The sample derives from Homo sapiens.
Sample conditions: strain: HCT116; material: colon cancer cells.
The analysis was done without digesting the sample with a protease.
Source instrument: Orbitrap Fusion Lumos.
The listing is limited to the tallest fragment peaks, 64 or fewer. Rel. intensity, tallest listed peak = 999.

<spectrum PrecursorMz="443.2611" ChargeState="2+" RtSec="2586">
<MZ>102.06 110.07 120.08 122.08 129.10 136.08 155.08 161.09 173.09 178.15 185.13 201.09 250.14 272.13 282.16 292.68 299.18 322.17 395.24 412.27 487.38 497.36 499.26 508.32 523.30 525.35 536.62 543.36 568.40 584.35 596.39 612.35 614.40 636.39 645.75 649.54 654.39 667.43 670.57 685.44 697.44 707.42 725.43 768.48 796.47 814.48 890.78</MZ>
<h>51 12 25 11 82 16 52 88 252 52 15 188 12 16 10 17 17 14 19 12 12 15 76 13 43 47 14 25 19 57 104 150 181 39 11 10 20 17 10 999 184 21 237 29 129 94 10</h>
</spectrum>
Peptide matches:
  AEAARILAA	99%
Modified residues: none
Formula: C38H68N12O12
Mass error: -0.4 ppm
Explained intensity: 80%
Bonds covered: 8 of 8
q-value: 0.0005
Explained peaks: 102.06 is E immonium | 161.09 is y2 | 173.09 is a2 | 185.13 is int. LA | 201.09 is b2 | 250.14 is b5++ | 272.13 is b3 | 299.18 is int. AAR | 412.27 is int. AARI | 499.26 is b5 | 543.36 is y5 | 584.35 is a6 | 612.35 is b6 | 614.40 is y6 | 685.44 is y7 | 697.44 is a7 | 707.42 is b7-H2O | 725.43 is b7 | 768.48 is a8 | 796.47 is b8 | 814.48 is y8